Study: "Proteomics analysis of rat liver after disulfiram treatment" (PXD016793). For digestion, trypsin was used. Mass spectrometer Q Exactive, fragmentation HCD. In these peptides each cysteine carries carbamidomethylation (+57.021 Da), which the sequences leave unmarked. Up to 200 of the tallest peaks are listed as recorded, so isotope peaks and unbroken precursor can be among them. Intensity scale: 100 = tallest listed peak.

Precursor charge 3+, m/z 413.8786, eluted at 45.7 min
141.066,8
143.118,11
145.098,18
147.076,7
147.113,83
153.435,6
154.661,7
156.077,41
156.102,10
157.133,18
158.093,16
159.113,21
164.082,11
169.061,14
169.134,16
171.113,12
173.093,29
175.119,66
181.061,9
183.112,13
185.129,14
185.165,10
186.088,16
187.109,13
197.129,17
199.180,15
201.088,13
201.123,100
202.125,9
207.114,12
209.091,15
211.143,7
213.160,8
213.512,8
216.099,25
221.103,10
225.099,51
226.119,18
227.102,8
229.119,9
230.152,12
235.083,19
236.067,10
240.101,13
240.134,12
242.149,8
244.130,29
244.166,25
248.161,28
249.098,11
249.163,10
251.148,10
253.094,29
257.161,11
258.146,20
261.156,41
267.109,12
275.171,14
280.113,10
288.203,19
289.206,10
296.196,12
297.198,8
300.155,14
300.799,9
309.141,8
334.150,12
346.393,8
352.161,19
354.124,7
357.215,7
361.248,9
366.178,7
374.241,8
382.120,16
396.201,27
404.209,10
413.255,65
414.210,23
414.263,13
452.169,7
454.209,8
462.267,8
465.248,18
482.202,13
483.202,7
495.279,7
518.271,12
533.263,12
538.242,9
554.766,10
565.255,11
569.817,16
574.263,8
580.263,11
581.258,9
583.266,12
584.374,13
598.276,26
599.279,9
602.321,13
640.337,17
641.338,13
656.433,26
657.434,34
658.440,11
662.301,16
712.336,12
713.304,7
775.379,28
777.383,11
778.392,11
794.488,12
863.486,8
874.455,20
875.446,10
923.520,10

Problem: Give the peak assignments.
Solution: y1 +K (147.11) | y2 +Q (275.17) | y3 +E (404.21) | y4 +E (533.26) | y5 +E (662.30) | y6 +L (775.38) | y7 +V (874.46) | b2 +LN[Deamidated] (229.12) | b3 +H (366.18) | b4 +V (465.25) | y2-H2O (257.16) | y2-NH3 (258.15) | y9-H2O^2+ (554.77) | a2 (201.12) | internal-N[Deamidated]HV (352.16) | a2 iso1 (202.13)

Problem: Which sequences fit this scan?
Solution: LN[Deamidated]HVLEEEQK, probability 0.95

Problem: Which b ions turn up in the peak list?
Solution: b2, b3 and b4.

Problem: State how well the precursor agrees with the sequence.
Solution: Calculated m/z 413.8787 implies an error of -0.3 ppm.

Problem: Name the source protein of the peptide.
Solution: Ubiquinone biosynthesis protein COQ9, mitochondrial (Coq9, Q68FT1), residues 151 to 160.

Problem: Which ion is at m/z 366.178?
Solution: The signal at m/z 366.178 is annotated b3: the first 3 residues (LNH), charge 1+.